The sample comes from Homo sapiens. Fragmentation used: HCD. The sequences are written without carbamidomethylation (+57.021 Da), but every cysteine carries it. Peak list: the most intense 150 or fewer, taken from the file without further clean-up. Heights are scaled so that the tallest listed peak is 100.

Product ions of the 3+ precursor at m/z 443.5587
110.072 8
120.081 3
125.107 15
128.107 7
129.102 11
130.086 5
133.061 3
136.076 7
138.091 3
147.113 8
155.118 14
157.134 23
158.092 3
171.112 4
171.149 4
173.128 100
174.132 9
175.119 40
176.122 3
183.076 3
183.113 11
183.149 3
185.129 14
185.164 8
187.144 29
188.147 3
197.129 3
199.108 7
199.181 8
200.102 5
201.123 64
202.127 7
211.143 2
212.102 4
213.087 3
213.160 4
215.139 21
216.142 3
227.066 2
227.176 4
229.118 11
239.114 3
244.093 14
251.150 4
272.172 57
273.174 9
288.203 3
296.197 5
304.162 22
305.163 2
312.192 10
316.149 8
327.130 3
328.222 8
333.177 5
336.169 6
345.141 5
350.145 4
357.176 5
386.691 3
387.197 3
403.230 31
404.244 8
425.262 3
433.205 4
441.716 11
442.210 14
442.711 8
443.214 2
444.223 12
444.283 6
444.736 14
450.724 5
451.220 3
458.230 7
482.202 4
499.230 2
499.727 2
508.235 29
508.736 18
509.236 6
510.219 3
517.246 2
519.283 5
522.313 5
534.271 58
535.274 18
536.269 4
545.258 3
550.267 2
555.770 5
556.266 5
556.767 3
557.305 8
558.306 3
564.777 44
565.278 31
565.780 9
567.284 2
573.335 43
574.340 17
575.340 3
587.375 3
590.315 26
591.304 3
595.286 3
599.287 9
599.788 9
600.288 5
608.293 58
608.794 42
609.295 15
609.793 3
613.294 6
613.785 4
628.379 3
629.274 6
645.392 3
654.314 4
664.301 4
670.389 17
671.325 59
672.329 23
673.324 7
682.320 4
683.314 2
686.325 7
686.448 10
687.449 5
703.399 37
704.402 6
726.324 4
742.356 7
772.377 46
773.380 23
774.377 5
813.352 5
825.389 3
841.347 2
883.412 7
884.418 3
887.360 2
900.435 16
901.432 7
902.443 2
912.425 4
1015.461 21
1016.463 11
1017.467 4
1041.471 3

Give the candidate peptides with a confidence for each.
LSLDQTHMVER (0.99)

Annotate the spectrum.
ion	m/z
y1	175.119
y2	304.162
y3	403.230
y4	534.271
y5	671.325
y5²⁺	336.169
y6	772.377
y6²⁺	386.691
y7	900.435
y7²⁺	450.724
y8	1015.461
y8²⁺	508.235
y9²⁺	564.777
y10²⁺	608.293
b2	201.123
y1-NH3	158.092
y4-NH3	517.246
y7-NH3	883.412
y7-H2O²⁺	441.716
y8-H2O²⁺	499.230
y9-H2O²⁺	555.770
y10-H2O²⁺	599.287
b2-H2O	183.113
b3-H2O	296.197
a2	173.128
int. LD	229.118
int. TH	239.114
int. DQ	244.093
int. SLD	316.149
int. DQT-H2O	327.130
int. DQT	345.141
int. LDQ	357.176
int. DQTH	482.202
immonium H	110.072
a2 M+1	174.132
y1 M+1	176.122
b2 M+1	202.127
y2 M+1	305.163
y8-H2O²⁺ M+1	499.727
y8²⁺ M+1	508.736
y8²⁺ M+2	509.236
y4 M+1	535.274
y9-H2O²⁺ M+1	556.266
y9-H2O²⁺ M+2	556.767
y9²⁺ M+1	565.278
y9²⁺ M+2	565.780
y10-H2O²⁺ M+1	599.788
y10-H2O²⁺ M+2	600.288
y10²⁺ M+1	608.794
y10²⁺ M+2	609.295
y10²⁺ M+3	609.793
y5 M+1	672.329
y6 M+1	773.380
y6 M+2	774.377
y7-NH3 M+1	884.418
y7 M+1	901.432
y8 M+1	1016.463
y8 M+2	1017.467

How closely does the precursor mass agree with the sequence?
The calculated m/z equals 443.5591; accordingly, the error equals -0.9 ppm.